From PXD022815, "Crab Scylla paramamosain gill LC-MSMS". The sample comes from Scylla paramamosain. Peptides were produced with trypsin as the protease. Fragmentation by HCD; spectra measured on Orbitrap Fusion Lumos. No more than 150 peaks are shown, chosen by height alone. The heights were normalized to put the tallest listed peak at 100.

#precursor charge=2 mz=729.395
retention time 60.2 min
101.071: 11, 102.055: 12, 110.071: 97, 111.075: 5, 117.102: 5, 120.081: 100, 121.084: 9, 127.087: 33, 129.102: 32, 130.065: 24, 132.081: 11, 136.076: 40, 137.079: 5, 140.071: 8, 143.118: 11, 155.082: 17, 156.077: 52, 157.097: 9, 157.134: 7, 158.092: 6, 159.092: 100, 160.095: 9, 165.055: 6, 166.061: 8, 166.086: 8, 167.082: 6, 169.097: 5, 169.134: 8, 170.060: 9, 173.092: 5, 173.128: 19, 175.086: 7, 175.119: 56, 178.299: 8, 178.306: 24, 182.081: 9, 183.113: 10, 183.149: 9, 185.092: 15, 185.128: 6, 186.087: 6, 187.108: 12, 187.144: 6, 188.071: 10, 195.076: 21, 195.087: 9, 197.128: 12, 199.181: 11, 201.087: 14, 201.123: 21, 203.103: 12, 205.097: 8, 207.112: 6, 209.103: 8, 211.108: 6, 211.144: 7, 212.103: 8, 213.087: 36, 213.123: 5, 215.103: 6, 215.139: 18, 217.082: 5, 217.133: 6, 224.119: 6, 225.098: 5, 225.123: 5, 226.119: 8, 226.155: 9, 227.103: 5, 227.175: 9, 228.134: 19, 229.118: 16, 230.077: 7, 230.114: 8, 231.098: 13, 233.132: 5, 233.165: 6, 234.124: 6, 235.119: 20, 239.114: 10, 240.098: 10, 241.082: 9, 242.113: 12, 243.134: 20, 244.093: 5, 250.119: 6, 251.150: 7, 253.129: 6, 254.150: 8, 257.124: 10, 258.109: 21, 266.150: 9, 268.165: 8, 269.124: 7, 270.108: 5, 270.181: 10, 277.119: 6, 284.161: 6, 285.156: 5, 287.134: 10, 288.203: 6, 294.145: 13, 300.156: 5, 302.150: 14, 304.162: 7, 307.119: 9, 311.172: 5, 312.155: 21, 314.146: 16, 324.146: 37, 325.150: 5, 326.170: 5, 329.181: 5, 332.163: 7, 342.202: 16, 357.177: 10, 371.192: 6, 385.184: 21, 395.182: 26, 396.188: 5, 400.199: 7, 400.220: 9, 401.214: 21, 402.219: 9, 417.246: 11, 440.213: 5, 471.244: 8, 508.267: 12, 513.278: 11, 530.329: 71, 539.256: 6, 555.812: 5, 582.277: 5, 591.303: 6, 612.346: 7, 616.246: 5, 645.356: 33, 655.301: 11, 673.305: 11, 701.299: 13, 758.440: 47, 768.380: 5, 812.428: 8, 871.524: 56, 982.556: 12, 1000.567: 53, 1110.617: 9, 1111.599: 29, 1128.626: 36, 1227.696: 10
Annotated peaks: 175.119 is y1 +R; 304.162 is y2 +E; 417.246 is y3 +L; 530.329 is y4 +L; 645.356 is y5 +D; 758.440 is y6 +L; 871.524 is y7 +I; 1000.567 is y8 +E; 1128.626 is y9 +Q; 1227.696 is y10 +V; 231.098 is b2 +ET; 158.092 is y1-NH3; 287.134 is y2-NH3; 400.220 is y3-NH3; 982.556 is y8-H2O; 1110.617 is y9-H2O; 1111.599 is y9-NH3; 555.812 is y9-H2O++; 213.087 is b2-H2O; 312.155 is b3-H2O; 440.213 is b4-H2O; 102.055 is a1; 203.103 is a2; 311.172 is internal-TVQ-H2O; 329.181 is internal-TVQ; 342.202 is internal-ILD; 357.177 is internal-VQE; 371.192 is internal-QEI; 471.244 is internal-EILD; 101.071 is imm Q
Possible peptides:
- ETVQEILDLLER, probability 99%
Matched intensity: 28%
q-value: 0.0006
Protein: Laminin subunit gamma-1 (O3P69_006102, A0AAW0U5X4)
Taxon: Scylla paramamosain
Measured neutral mass: 1456.775 Da
Cleavage: one end was not made by the enzyme
Order taken from the database: E1-T2